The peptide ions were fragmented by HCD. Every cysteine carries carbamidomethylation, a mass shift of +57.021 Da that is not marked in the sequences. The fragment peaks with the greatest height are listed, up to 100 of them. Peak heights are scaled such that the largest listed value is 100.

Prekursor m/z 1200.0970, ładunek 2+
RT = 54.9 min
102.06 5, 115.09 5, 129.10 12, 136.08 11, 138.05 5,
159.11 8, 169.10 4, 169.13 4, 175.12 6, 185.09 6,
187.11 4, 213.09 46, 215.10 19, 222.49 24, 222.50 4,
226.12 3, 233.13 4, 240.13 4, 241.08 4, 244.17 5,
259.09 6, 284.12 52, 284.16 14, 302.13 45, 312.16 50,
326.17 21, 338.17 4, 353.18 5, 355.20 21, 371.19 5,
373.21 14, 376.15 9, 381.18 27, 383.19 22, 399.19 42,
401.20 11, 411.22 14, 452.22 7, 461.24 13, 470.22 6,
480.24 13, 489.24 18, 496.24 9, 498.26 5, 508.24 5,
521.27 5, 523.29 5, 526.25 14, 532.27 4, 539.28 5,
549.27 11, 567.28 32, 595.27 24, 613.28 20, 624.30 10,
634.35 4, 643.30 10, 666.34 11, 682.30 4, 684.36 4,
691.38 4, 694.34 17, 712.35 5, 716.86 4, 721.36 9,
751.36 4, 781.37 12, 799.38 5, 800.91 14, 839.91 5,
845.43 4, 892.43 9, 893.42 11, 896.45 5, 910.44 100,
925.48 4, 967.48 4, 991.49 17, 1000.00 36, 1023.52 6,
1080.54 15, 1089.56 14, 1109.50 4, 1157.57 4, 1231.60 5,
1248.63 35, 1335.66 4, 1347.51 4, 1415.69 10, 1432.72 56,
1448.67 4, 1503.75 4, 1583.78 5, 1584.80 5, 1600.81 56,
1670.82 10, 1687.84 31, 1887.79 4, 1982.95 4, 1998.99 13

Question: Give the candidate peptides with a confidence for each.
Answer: VDSVPDVSPAPSPAGIPHGSQTIGN
Estimated confidence: near certain, 99%

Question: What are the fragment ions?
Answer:
mz,ion
910.44,y9
1432.72,y15
1600.81,y17
284.12,b3-H2O
312.16,int VPD
213.09,int PD
302.13,b3
399.19,int DSVP
1000.00,y21 2+
567.28,int PDVSPA
1687.84,y18
595.27,b6-H2O
383.19,b4-H2O
355.20,int VSPA
613.28,b6
215.10,b2
694.34,b7-H2O
991.49,y21-NH3 2+
1080.54,y11
800.91,y17 2+
373.21,a4
411.22,int VPDV
284.16,int SVP
480.24,b5-H2O
1998.99,y21
781.37,b8-H2O
401.20,b4
893.42,y9-NH3
1415.69,y15-NH3
1670.82,y18-NH3
496.24,int PDVSP
892.43,y9-H2O
1023.52,y10
185.09,int SP
712.35,b7
799.38,b8
1231.60,y13-NH3
353.18,int SPAP
1583.78,y17-NH3
521.27,int PAPSPA
498.26,b5
523.29,int PSPAGI
716.86,y15 2+
967.48,b10
169.10,int PA
187.11,a2
1335.66,y14
1503.75,y16
532.27,y5
684.36,a7
226.12,int PAG

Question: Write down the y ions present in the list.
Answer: y5, y9, y10, y11, y14, y15, y16, y17, y18 and y21.

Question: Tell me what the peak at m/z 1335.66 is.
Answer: m/z 1335.66 = y14; the last 14 residues (SPAGIPHGSQTIGN), charge 1+.